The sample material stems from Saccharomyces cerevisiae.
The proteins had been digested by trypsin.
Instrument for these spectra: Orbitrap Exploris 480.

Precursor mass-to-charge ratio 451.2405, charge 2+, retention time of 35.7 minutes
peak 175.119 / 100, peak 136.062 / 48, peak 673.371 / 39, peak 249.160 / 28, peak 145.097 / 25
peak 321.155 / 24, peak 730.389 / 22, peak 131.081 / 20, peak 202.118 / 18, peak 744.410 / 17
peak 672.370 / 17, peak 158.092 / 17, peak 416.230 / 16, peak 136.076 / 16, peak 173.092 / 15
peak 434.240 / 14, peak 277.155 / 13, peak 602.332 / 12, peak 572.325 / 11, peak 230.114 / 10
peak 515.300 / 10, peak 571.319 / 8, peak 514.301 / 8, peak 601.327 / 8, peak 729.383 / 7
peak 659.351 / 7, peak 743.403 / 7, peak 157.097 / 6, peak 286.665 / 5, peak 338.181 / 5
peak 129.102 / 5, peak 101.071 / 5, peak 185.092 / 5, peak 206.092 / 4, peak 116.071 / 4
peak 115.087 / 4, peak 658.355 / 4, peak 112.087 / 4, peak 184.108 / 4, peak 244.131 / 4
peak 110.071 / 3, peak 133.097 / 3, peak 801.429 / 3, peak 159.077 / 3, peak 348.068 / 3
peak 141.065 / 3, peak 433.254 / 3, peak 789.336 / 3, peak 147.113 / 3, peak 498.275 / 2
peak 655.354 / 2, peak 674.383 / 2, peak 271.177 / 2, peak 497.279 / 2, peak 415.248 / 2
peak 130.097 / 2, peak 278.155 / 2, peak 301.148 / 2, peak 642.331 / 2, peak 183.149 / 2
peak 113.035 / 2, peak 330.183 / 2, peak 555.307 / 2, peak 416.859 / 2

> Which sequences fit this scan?
[Carbamidomethyl]-TAASPIER, 85%; alternatively something unlisted, 15%

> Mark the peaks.
175.119 = y1, 514.301 = y4, 601.327 = y5, 672.370 = y6, 743.403 = y7, 159.077 = b1, 230.114 = b2, 301.148 = b3, 158.092 = y1-NH3, 497.279 = y4-NH3, 131.081 = a1, 202.118 = a2, 112.087 = immonium R-NH3

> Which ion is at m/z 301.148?
The peak at m/z 301.148 is the ion b3, which here means the first 3 residues (TAA), charge 1+.

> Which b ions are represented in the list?
b1, b2 and b3.

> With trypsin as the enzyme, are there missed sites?
There are none.

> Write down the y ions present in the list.
y1, y4, y5, y6 and y7.